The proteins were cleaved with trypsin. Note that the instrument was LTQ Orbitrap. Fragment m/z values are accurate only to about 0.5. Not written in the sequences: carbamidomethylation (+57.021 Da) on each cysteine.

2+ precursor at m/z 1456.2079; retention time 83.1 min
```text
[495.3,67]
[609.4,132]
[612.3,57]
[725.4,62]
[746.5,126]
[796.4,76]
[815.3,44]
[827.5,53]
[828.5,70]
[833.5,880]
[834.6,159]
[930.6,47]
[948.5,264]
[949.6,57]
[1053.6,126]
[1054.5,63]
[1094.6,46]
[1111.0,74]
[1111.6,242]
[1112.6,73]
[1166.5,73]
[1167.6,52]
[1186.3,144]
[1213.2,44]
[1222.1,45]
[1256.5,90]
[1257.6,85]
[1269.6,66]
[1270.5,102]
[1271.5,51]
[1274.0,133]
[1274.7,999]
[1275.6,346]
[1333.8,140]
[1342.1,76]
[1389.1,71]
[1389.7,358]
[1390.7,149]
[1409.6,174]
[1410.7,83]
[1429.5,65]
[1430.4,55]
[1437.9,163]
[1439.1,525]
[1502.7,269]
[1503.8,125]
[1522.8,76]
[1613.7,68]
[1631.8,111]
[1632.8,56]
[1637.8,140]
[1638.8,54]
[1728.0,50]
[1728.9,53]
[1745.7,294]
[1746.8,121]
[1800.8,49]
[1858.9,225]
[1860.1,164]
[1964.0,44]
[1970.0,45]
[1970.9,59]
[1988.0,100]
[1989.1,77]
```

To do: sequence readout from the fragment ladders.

The precursor's neutral mass is 2910.401 Da, given m/z 1456.2079 and charge 2+.

Stepping through the y ions from the C-terminus, beginning from water plus a proton (19.018):
y(n) 495.3: +476.3 = residues not identified by this step
y(n) 609.4: +114.1 = N
y(n) 746.5: +137.1 = H
y(n) 833.5: +87.0 = S
y(n) 948.5: +115.0 = D
y(n) 1111.6: +163.1 = Y
y(n) 1274.7: +163.1 = Y
y(n) 1389.7: +115.0 = D
y(n) 1502.7: +113.0 = L/I
y(n) 1631.8: +129.1 = E
y(n) 1745.7: +113.9 = N
y(n) 1858.9: +113.2 = L/I
y(n) 1988.0: +129.1 = E
The last y ion falls 923.4 short of MH+, which corresponds to residues not identified by this step

The b-ion series, read from the N-terminus, with a start of 1.007 (one proton):
b(n) 612.3: +611.3 = residues not identified by this step
b(n) 725.4: +113.1 = L/I
b(n) 796.4: +71.0 = A
b(n) 1053.6: +257.2 = possibly A + W, or C(+57.02) + P, or E + K/Q, or R + T (order not shown)
b(n) 1409.6: +356.0 = residues not identified by this step
b(n) 1522.8: +113.2 = L/I
b(n) 1637.8: +115.0 = D
b(n) 1800.8: +163.0 = Y
b(n) 1964.0: +163.2 = Y

Across the two ladders, b 796.4 to the complement of y 1988.0: 128.0 = K/Q

The steps fix [611.3 Da]LA(K/Q)ELNELDYYDSHN[476.3 Da], where a mass stands for residues that they leave open. Read L as L or I.

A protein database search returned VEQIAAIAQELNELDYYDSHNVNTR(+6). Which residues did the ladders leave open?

Gap 611.3 -> VEQIAA (611.328)
Gap 476.3 -> VNTR(+6) (476.280)
Peptide mass: 2910.409 Da (calculated).

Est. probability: 99%
Fragment annotation: y4+ 495.3 | y5+ 609.4 | y6+ 746.5 | y7+ 833.5 | y8+ 948.5 | y9+ 1111.6 | y10+ 1274.7 | y11+ 1389.7 | y12+ 1502.7 | y13+ 1631.8 | y14+ 1745.7 | y15+ 1858.9 | y16+ 1988.0 | y20++ 1186.3 | y23++ 1342.1 | b6+ 612.3 | b7+ 725.4 | b8+ 796.4 | b10+ 1053.6 | b13+ 1409.6 | b14+ 1522.8 | b15+ 1637.8 | b16+ 1800.8 | b17+ 1964.0 | y10-H2O+ 1256.5 | y13-H2O+ 1613.7 | y16-H2O+ 1970.0 | y7+ isotope 834.6 | y8+ isotope 949.6 | b10+ isotope 1054.5 | y9+ isotope 1112.6 | y10+ isotope 1275.6 | y11+ isotope 1390.7 | b13+ isotope 1410.7 | y12+ isotope 1503.8 | y13+ isotope 1632.8 | b15+ isotope 1638.8 | y14+ isotope 1746.8 | y15+ isotope 1860.1 | y16+ isotope 1989.1